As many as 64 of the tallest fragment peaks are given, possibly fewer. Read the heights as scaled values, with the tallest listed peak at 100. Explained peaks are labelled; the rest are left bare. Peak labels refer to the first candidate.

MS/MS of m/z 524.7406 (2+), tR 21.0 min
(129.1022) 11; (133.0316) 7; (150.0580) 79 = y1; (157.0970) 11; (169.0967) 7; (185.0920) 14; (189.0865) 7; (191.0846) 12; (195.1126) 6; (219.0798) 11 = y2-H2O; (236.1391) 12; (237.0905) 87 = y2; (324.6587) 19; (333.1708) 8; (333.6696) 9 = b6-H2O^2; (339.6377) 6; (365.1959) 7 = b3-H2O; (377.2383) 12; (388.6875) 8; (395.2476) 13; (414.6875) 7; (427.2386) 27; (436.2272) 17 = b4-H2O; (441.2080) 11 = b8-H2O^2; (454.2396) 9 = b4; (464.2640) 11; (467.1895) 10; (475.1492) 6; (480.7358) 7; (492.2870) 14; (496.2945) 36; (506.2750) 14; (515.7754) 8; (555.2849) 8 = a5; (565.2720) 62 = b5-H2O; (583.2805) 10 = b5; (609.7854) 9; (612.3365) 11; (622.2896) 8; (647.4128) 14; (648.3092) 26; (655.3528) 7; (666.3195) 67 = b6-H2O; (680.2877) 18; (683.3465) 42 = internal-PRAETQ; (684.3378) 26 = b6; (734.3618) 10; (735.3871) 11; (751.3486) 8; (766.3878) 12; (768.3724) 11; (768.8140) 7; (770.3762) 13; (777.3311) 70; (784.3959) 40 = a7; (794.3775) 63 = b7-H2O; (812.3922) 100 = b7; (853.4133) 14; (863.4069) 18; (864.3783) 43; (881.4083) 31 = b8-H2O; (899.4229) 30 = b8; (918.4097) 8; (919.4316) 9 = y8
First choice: EPRAETQSM - firm
Modifications: none
Molecular formula: C41H69N13O17S
Theoretical neutral mass: 1047.4655 Da
Backbone bonds with an ion: 6 of 8
From protein: Filamin-A-interacting protein 1 (FILIP1, Q7Z7B0)
Observed mass: 1047.467 Da

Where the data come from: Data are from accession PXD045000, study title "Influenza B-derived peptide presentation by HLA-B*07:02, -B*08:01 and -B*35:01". Sample source (organism): Homo sapiens. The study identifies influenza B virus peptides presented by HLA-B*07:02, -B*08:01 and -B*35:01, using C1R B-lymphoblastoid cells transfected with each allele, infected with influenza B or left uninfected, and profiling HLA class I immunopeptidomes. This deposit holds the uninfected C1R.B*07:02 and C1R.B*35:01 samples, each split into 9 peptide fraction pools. Enzyme field: none; sample not digested. The data come from Q Exactive.